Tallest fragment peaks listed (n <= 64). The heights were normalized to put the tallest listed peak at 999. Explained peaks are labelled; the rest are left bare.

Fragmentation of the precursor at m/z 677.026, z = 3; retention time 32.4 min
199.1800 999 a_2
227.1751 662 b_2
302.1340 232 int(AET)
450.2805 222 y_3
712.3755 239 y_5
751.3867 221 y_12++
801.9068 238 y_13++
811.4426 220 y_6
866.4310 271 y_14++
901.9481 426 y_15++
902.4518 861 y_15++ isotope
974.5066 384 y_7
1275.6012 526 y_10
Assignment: LLAETLLDGEYVFDRFK
Estimated probability: 99%
Also possible: none
PTMs: none
Explained intensity: 100%
Bond coverage: 9 of 16
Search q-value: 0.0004
Measured neutral mass: 2028.056 Da
Residues whose order the peaks leave open: D8-E10, F13-D14, R15-K17

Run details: Metaproteomic analysis of biological traces recovered from historical garments to identify proteins from humans, microbes and other organisms. Thirteen textile samples were analysed. Sample details: material: biological traces on historical clothing; extract: SDS-PAGE single band, trypsin digest. Protein digestion was performed with trypsin. Data acquired on Orbitrap Astral.